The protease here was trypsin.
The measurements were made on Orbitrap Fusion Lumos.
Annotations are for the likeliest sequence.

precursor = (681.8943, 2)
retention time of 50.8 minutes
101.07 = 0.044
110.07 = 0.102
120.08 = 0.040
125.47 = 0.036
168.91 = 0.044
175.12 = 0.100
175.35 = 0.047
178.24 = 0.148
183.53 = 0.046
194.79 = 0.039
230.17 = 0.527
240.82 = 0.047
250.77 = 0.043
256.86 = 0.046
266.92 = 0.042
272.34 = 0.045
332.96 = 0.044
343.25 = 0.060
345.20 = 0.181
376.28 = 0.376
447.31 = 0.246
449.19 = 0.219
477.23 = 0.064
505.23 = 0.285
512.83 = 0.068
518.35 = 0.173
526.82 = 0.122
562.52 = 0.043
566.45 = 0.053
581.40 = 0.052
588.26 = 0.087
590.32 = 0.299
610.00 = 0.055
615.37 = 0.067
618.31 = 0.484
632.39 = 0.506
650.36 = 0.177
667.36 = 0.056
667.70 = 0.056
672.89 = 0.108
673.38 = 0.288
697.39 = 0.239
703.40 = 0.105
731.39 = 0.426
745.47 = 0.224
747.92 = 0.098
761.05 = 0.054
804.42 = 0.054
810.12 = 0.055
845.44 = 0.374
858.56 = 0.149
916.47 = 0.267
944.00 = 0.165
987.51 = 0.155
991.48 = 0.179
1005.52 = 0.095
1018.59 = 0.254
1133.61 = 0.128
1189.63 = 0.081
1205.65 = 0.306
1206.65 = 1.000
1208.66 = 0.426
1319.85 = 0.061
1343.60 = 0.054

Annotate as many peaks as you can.
y1 at 376.28, y2 at 447.31, y3 at 518.35, y4 at 632.39, y5 at 745.47, y6 at 858.56, y7 at 1018.59, b1 at 345.20, b2 at 505.23, b3 at 618.31, b4 at 731.39, b5 at 845.44, b6 at 916.47, b7 at 987.51, y4-NH3 at 615.37, a2 at 477.23, a3 at 590.32, a4 at 703.40, precursor-H2O++ at 672.89, precursor-NH3++ at 673.38, tag ion at 230.17

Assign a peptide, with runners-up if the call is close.
(tmt)-DC(cam)LINAAK(tmt) [very high, 99%]